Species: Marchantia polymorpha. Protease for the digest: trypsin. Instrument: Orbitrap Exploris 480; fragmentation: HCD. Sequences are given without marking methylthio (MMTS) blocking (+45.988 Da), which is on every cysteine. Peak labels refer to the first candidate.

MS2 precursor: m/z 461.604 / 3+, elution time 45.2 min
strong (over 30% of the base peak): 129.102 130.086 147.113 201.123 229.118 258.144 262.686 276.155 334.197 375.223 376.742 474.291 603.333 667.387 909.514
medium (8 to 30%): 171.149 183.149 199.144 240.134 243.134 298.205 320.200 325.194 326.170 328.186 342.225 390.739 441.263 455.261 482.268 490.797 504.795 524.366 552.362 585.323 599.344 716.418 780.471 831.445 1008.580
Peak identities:
b_6+: 667.387
y_1-H2O+: 129.102
y_2-H2O+: 258.144
y_1+: 147.113
y_2+: 276.155
y_3+: 375.223
b_6++: 334.197
y_4+: 474.291
b_8+: 909.514
y_1-NH3+: 130.086
y_5+: 603.333
internal-LD-CO: 201.123
internal-LD: 229.118
b_8++: 455.261
b_7+: 780.471
b_5+: 552.362
b_9++: 504.795
b_7++: 390.739
b_9+: 1008.580
b_3+: 342.225
y_6+: 716.418
internal-VV: 199.144
internal-LE: 243.134
y_5-H2O+: 585.323
internal-RPLD: 482.268
y_10++: 599.344
a_5+: 524.366
internal-VV-CO: 171.149
internal-PLD: 326.170
y_7+: 831.445
internal-EVV: 328.186
b_3-NH3+: 325.194
Peptide matches:
- GKRPLDLEVVEK (very strong)
PTMs: none
Formula: C61H107N17O19
Calculated mass: 1381.7929 Da
Source protein: RRM domain-containing protein (AXG93_203s1170, A0A176VK52)
Location: 263-274
Organism: Marchantia polymorpha
Observed mass: 1381.790 Da
Stretches of unproven order: G1-K2, P4-L5